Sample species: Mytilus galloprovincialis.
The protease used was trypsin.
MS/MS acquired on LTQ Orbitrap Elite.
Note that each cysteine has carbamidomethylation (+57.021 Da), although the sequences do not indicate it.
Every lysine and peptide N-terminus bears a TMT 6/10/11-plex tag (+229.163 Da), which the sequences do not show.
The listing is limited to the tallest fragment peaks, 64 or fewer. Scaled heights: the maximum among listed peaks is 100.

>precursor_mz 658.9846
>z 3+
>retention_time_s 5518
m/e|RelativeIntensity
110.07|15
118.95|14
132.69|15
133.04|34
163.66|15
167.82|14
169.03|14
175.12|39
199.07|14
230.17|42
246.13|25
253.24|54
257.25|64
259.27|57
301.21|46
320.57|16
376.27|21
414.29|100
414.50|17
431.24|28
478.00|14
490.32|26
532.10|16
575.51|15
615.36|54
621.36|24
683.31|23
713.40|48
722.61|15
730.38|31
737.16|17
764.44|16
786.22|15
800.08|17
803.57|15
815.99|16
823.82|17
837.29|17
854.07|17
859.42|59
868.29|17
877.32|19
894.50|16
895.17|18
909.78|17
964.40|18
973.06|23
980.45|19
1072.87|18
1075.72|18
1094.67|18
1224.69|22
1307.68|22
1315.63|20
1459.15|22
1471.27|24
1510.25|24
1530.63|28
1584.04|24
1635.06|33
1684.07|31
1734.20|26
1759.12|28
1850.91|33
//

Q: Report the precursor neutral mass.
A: 1973.932 Da = 3 × (m/z − 1.00728).

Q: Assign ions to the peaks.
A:
mz,ion
414.29,b2
859.42,y7
615.36,y5
713.40,b5
301.21,b1
230.17,tag ion
175.12,y1
133.04,imm. C(cam)
730.38,y6
431.24,y3

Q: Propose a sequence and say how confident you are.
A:
* ALPSDNCEEDAIQQR (0.99)

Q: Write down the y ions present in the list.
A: y1, y3, y5, y6 and y7.